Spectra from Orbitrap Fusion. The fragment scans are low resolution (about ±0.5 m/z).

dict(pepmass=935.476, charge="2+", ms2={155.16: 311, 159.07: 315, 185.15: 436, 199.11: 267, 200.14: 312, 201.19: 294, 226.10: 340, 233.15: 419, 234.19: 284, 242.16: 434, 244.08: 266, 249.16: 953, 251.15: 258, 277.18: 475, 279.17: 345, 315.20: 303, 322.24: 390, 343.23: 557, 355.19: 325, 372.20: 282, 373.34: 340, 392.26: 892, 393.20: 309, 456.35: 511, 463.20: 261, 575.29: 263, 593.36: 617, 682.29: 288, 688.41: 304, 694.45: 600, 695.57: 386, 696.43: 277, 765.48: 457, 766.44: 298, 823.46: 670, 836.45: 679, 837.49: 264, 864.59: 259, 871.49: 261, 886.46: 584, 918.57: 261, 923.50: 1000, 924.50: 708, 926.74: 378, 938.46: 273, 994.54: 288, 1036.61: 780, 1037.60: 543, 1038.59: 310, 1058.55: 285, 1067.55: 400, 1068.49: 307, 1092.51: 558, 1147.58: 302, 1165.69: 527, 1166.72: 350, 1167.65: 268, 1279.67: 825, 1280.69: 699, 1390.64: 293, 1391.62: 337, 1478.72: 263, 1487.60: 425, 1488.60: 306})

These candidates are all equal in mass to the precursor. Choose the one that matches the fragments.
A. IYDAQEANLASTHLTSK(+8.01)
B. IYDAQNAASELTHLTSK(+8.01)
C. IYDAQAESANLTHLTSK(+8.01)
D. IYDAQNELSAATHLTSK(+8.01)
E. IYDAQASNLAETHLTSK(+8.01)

The answer is IYDAQNELSAATHLTSK(+8.01), option D. Matched b and y ions stand at 11 for A, 12 for B, 11 for C, 16 for D and 12 for E.

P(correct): 99%
Ions assigned:
| m/z | ion |
|---|---|
| 155.16 | y1 |
| 242.16 | y2 |
| 249.16 | a2 |
| 277.18 | b2 |
| 343.23 | y3 |
| 392.26 | b3 |
| 393.20 | b3 isotope |
| 456.35 | y4 |
| 463.20 | b4 |
| 575.29 | y5-H2O |
| 593.36 | y5 |
| 694.45 | y6 |
| 765.48 | y7 |
| 836.45 | y8 |
| 837.49 | y8 isotope |
| 923.50 | y9 |
| 924.50 | y9 isotope |
| 926.74 | parent-H2O^2+ |
| 1036.61 | y10 |
| 1037.60 | y10 isotope |
| 1165.69 | y11 |
| 1166.72 | y11 isotope |
| 1279.67 | y12 |
| 1280.69 | y12 isotope |
| 1390.64 | y13-NH3 |
| 1478.72 | y14 |